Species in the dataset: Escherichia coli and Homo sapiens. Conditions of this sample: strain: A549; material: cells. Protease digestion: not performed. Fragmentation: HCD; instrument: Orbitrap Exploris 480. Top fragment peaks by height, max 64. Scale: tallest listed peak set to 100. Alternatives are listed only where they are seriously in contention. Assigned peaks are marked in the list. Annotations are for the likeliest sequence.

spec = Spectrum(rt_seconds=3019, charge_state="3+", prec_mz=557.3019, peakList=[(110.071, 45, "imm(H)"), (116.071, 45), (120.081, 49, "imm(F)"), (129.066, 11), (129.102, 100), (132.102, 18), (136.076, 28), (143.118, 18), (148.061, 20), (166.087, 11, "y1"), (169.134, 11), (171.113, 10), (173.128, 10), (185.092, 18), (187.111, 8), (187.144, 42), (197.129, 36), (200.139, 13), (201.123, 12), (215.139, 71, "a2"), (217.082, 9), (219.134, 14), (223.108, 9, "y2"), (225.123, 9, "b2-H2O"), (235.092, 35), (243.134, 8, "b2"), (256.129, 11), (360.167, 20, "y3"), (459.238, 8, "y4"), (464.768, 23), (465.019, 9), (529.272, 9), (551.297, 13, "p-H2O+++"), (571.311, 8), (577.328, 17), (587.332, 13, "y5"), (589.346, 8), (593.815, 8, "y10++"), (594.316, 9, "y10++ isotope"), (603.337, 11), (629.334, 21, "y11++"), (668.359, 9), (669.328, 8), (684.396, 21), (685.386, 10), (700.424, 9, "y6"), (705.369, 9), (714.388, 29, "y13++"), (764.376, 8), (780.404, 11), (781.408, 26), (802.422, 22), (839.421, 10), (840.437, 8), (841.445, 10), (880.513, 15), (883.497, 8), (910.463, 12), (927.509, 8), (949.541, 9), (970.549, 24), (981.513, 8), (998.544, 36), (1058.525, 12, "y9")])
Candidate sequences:
1. EIGLAKDDQLKVHGF 99%
Mods: none
Monoisotopic mass: 1668.8835 Da
Error: +0.2 ppm
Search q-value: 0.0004
Species: Homo sapiens
Order taken from the database: E1-I2, G3-L4, D7-Q9